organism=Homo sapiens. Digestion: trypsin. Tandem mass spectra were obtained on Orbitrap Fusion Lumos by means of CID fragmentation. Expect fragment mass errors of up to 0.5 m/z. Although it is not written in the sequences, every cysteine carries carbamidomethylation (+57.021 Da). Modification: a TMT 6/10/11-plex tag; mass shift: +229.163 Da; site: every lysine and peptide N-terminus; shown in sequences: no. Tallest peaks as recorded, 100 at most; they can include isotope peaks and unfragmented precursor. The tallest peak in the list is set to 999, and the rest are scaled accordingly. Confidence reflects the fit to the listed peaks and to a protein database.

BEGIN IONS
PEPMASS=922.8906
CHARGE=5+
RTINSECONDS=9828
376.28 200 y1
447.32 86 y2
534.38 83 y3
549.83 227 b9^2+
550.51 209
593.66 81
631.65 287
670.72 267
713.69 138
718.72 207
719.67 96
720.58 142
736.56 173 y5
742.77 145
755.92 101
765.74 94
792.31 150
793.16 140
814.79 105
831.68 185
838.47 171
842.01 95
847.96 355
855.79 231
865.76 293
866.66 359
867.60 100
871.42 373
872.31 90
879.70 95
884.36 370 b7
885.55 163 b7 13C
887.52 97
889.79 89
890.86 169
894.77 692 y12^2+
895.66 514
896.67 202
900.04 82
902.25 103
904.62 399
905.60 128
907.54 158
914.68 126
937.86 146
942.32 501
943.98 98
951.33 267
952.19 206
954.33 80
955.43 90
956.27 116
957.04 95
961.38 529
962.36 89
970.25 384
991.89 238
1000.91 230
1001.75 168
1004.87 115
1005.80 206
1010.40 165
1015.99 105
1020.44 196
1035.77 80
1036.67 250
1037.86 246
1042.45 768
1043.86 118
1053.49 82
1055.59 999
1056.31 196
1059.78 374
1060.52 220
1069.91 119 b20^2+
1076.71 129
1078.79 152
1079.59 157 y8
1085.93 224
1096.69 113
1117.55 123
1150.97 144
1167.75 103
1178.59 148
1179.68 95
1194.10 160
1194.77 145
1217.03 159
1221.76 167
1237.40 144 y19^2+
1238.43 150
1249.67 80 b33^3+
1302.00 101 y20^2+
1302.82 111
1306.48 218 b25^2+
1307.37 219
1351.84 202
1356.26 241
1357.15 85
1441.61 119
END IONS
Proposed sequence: RTGPAATTLPDGAAAESLVESSEVAVIGFFKDVESDSAK
Posterior probability: 99%
Modifications: only the fixed ones; Mass error: -4.5 ppm; Backbone bonds with an ion: 12 of 38; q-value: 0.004; From protein: Protein disulfide-isomerase (P4HB, P07237); Protein's organism: Homo sapiens; Order not fixed by the main ion series: R1-T7, T8-L9, P10-V19, S21-A25, V26-I27, G28-K31, D32-V33, S35-D36